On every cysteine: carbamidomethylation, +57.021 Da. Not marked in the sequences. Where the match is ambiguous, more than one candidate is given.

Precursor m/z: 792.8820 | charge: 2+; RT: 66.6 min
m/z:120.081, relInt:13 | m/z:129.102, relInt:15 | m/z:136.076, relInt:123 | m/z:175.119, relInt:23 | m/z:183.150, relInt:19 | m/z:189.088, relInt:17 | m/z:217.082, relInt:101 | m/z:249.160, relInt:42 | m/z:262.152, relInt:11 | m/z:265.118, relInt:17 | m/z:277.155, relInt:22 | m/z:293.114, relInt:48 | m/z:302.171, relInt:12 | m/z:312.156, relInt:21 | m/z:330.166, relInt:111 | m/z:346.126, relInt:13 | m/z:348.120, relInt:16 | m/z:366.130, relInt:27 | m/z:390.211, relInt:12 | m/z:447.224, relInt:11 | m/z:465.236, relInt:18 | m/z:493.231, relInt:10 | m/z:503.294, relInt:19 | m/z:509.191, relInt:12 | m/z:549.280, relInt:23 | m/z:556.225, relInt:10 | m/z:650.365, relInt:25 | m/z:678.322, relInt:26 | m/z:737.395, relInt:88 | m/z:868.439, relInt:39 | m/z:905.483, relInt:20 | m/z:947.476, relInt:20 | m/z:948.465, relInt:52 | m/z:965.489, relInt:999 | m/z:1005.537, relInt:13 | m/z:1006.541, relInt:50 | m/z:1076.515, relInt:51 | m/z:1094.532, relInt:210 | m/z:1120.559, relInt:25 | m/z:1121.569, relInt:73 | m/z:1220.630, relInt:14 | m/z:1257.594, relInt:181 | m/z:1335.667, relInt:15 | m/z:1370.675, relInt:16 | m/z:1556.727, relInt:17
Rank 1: YSDVDTLIESTWR [very likely]
Modified residues: none
Molecular formula: C70H105N17O25
Monoisotopic mass: 1583.7468 Da
Share of listed intensity explained: 10%
Cleavages seen: 6 of 12
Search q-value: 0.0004
Protein match: UDP-glucose 4-epimerase (galE, A0AAE6IVK3)
Location: 305-317
Measured neutral mass: 1583.749 Da
Ion assignments: imm Y at 136.076 | b3 at 366.130 | y5 at 678.322 | y9 at 1120.559 | y1 at 175.119 | y4 at 549.280 | b3-H2O at 348.120 | y8 at 1005.537

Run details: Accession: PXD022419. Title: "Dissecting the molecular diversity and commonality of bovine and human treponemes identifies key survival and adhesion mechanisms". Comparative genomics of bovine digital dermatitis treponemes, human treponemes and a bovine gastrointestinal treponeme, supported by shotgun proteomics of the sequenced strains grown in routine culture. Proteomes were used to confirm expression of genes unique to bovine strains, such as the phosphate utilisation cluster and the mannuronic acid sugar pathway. Experimental condition: organism: Treponema phagedenis; material: cell pellet. The proteins were cleaved with trypsin. The instrument was Q Exactive.